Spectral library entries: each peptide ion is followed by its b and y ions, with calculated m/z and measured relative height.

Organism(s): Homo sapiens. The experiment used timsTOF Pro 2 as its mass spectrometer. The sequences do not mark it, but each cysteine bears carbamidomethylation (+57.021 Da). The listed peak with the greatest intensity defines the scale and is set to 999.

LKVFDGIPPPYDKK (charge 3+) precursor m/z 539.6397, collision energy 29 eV
275.208 158 y2
325.679 572 y5++
330.689 207 b6++
341.255 179 b3
374.205 427 y6++
390.235 69 y3
422.732 999 y7++
488.323 90 b4
553.298 324 y4
603.350 407 b5
650.351 641 y5
660.372 76 b6
688.366 200 y12++
747.404 579 y6
773.456 193 b7
844.456 441 y7
870.508 145 b8

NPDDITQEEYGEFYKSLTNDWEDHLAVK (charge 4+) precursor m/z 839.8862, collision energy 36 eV
327.130 611 b3
430.302 745 y4
442.157 850 b4
499.259 879 y8++
555.241 164 b5
567.361 343 y5
664.318 924 y11++
682.388 984 y6
764.376 358 y13++
784.347 164 b7
811.431 656 y7
909.955 671 y15++
915.397 164 b15++
1042.432 626 b9
1048.010 298 y17++
1076.521 626 y18++
1158.053 388 y19++
1287.095 149 y21++
1401.648 999 y23++
1440.712 164 y12
1527.744 492 y13

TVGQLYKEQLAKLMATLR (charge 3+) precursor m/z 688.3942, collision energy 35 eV
288.203 354 y2
452.276 142 y8++
460.288 319 y4
499.287 198 b5
572.847 269 y10++
591.328 567 y5
616.338 241 b11++
637.368 71 y11++
662.351 163 b6
680.385 170 b12++
701.416 156 y12++
704.412 390 y6
782.948 184 y13++
790.446 149 b7
832.507 163 y7
839.490 354 y14++
903.519 559 y15++
903.544 999 y8
932.030 241 y16++
981.564 298 y17++
1047.547 205 b9
1144.687 163 y10
1273.730 142 y11
1677.972 163 y14

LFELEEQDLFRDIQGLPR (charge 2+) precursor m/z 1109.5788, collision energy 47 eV
632.329 926 b5
683.420 244 y6
1004.457 609 b8
1117.541 292 b9
1586.828 999 y13

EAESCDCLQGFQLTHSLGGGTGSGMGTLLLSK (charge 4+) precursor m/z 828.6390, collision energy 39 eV
201.087 288 b2
234.145 459 y2
330.130 234 b3
347.229 999 y3
431.757 486 y8++
460.313 927 y4
503.784 108 y10++
573.397 189 y5
577.192 432 b5
674.445 99 y6
692.219 99 b6
731.466 711 y7
852.250 198 b7
862.507 270 y8
887.462 648 y19++
919.528 558 y9
965.334 486 b8
1006.560 639 y10
1063.582 621 y11
1074.460 234 b20++
1093.392 486 b9
1110.078 189 y23++
1150.414 270 b10
1153.494 567 b22++
1174.107 117 y24++
1297.482 549 b11
1425.541 342 b12
1538.625 243 b13

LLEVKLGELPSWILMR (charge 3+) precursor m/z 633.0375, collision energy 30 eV
227.175 561 b2
451.749 999 y7++
455.286 460 b4
532.328 112 y4
696.465 112 b6
718.407 236 y5
721.913 236 y12++
753.487 471 b7
771.447 123 y13++
805.439 258 y6
835.969 258 y14++
882.529 438 b8
892.511 123 y15++
902.492 550 y7
995.614 359 b9
1015.576 258 y8
1092.666 123 b10
1179.698 382 b11
1201.640 393 y10
1314.724 483 y11

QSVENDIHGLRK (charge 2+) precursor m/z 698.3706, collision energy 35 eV
216.098 818 b2
303.214 379 y2
315.166 999 b3
473.319 681 y4
610.378 636 y5
673.279 651 b6
723.462 863 y6
838.489 681 y7
923.422 484 b8
952.532 954 y8
1081.575 999 y9
1093.527 197 b10
1180.643 348 y10
1267.675 409 y11

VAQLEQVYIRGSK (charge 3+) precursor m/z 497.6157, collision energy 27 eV
299.171 999 b3
412.255 890 b4
447.267 390 y4
475.775 390 y8++
540.296 531 y9++
560.352 500 y5
596.838 343 y10++
660.867 468 y11++
696.386 359 y12++
723.415 702 y6
822.483 734 y7
1079.584 421 y9
1192.668 780 y10

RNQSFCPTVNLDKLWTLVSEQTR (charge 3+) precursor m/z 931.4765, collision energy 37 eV
397.174 309 b6++
399.210 323 b3
404.225 147 y3
533.268 543 y4
620.300 705 y5
633.310 779 b5
659.322 602 b11++
680.883 588 y11++
719.368 661 y6
793.341 162 b6
832.452 441 y7
837.425 705 b14++
930.465 999 b15++
933.500 867 y8
991.441 602 b8
1090.510 779 b9
1119.579 323 y9
1130.581 147 b19++
1204.553 147 b10
1232.663 353 y10
1432.664 573 b12
1560.759 646 b13

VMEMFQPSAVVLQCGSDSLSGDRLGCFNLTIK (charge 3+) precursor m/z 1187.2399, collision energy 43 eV
231.116 999 b2
360.159 122 b3
491.199 390 b4
638.268 621 b5
766.326 439 b6
895.471 695 y7
898.454 451 y16++
970.481 244 y18++
1050.496 280 y19++
1114.525 695 y20++
1171.067 743 y21++
1219.585 134 b11
1220.602 719 y22++
1248.072 134 b23++
1270.136 280 y23++
1397.697 658 y26++
1461.726 244 y27++
1486.674 256 b27++
1535.260 256 y28++

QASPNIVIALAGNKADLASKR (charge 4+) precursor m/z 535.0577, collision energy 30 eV
287.135 155 b3
390.246 235 y3
444.767 89 y8++
461.283 320 y4
498.231 759 b5
501.788 231 y9++
530.299 258 y10++
565.817 701 y11++
574.367 453 y5
611.315 519 b6
622.359 999 y12++
657.878 342 y13++
689.394 413 y6
689.396 670 b14++
710.383 342 b7
714.420 49 y14++
760.431 790 y7
763.954 107 y15++
823.467 49 b8
888.526 422 y8
1002.569 195 y9
1059.591 422 y10
1130.628 151 y11
1243.712 111 y12
1314.749 124 y13
1427.833 49 y14